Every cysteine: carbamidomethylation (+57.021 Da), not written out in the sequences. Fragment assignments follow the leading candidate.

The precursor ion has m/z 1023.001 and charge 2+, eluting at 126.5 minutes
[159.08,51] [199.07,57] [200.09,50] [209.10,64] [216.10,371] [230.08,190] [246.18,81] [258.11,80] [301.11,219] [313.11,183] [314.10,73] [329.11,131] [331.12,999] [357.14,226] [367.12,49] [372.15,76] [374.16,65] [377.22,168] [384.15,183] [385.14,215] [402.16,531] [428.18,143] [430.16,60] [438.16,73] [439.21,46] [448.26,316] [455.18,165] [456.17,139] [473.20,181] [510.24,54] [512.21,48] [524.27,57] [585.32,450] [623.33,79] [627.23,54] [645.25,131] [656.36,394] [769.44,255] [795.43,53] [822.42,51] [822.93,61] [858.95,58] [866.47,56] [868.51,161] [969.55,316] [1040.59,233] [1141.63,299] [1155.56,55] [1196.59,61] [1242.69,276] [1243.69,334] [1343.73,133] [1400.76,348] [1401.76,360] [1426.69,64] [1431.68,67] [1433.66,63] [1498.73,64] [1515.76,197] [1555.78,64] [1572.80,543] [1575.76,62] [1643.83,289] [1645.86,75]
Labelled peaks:
mz,ion
246.18,y2
377.22,y3
448.26,y4
585.32,y5
656.36,y6
769.44,y7
868.51,y8
969.55,y9
1040.59,y10
1141.63,y11
1242.69,y12
1343.73,y13
1400.76,y14
1572.80,y16
1643.83,y17
822.42,y17(2+)
216.10,b2
331.12,b3
402.16,b4
473.20,b5
645.25,b7
1555.78,y16-NH3
199.07,b2-NH3
313.11,b3-H2O
314.10,b3-NH3
384.15,b4-H2O
385.14,b4-NH3
455.18,b5-H2O
456.17,b5-NH3
512.21,b6-H2O
627.23,b7-H2O
374.16,a4
159.08,GT internal
209.10,AH internal
230.08,ND internal
258.11,DAA internal
301.11,NDA internal
372.15,NDAA internal
439.21,HAMV internal
822.93,y17(2+) iso1
1243.69,y12 iso1
1401.76,y14 iso1
First choice: TNDAAGDGTTTATVLAHAMVK [firm]
Formula: C84H141N25O32S
Share of listed intensity explained: 84%
Cleavages seen: 17 of 20
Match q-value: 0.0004
Precursor neutral mass: 2043.987 Da
Order not fixed by the main ion series: T1-N2, G6-D7, V20-K21

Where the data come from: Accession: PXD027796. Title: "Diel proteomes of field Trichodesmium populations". Conditions of this sample: organism: Trichodesmium; material: colonies of mixed morphology; setting: open ocean surface, subtropical Atlantic; extract: SDS protein extract, tryptic digest. Proteolysis was carried out with trypsin. Acquisition was done on Q Exactive HF.